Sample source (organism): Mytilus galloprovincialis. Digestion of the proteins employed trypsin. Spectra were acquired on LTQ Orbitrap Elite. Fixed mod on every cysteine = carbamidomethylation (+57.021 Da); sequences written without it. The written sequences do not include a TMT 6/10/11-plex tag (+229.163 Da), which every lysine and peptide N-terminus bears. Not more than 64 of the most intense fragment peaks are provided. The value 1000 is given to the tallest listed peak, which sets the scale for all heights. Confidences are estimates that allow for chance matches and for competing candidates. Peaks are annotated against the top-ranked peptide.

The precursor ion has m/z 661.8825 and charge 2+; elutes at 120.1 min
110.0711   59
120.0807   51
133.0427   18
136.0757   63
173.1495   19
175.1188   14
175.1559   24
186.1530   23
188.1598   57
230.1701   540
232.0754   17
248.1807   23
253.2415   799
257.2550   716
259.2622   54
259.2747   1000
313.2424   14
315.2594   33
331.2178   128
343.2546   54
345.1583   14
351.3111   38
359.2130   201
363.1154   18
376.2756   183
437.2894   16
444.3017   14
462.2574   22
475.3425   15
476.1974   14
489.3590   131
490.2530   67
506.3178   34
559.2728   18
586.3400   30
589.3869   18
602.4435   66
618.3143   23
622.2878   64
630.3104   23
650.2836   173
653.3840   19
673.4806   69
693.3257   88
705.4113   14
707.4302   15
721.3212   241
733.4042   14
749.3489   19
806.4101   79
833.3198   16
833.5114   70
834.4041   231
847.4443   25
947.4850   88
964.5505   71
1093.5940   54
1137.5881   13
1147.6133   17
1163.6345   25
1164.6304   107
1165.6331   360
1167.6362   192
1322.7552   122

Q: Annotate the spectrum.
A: 133.04 is Imm-C(cam) | 230.17 is whole tag | 331.22 is a1 | 345.16 is internal CAL | 359.21 is b1 | 363.12 is internal MCA | 376.28 is y1 | 462.26 is a2 | 476.20 is internal MCAL | 489.36 is y2 | 490.25 is b2 | 602.44 is y3 | 622.29 is a3 | 650.28 is b3 | 673.48 is y4 | 693.33 is a4 | 721.32 is b4 | 806.41 is a5 | 833.51 is y5 | 834.40 is b5 | 947.49 is b6 | 964.55 is y6 | 1322.76 is prec

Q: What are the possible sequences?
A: EMCALLK
Match confidence: 99%

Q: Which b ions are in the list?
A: b1, b2, b3, b4, b5 and b6.

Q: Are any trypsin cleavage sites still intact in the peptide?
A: There are none.